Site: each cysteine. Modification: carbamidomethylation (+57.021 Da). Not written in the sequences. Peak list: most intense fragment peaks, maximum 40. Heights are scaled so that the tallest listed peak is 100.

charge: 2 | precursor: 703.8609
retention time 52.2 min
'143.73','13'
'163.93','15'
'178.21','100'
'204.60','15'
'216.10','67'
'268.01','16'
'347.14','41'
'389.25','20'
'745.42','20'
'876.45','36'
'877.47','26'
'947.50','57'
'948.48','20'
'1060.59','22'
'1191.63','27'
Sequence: SQMLAMNIEK[+114.0429]K, probability 85% / SQMLAMNIEKK[+114.0429], probability 10%
Positional isomers that this scan does not fully resolve.
Mods: a diglycine remnant of ubiquitin on K10 | Chemical formula: C58H103N17O19S2 | Mass error: +1.1 ppm | Intensity explained: 59% | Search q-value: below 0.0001 | Species: Homo sapiens | Measured neutral mass: 1405.707 Da | Order taken from the database: S1-Q2, N7-E9, K10-K11
Annotation (best match):
'143.73','13' [unknown]
'163.93','15' [unknown]
'178.21','100' [unknown]
'204.60','15' [unknown]
'216.10','67' [b2]
'268.01','16' [unknown]
'347.14','41' [b3]
'389.25','20' [y2]
'745.42','20' [y5]
'876.45','36' [y6]
'877.47','26' [unknown]
'947.50','57' [y7]
'948.48','20' [unknown]
'1060.59','22' [y8]
'1191.63','27' [y9]

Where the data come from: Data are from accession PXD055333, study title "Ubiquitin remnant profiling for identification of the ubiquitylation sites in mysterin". Origin (species): Homo sapiens. Recorded for this sample: strain: HEK293T; material: cells; extract: K-ε-GG ubiquitin remnant peptide enrichment. Peptides were generated by digestion with trypsin. Tandem mass spectra were obtained on Orbitrap Fusion Lumos by means of HCD fragmentation.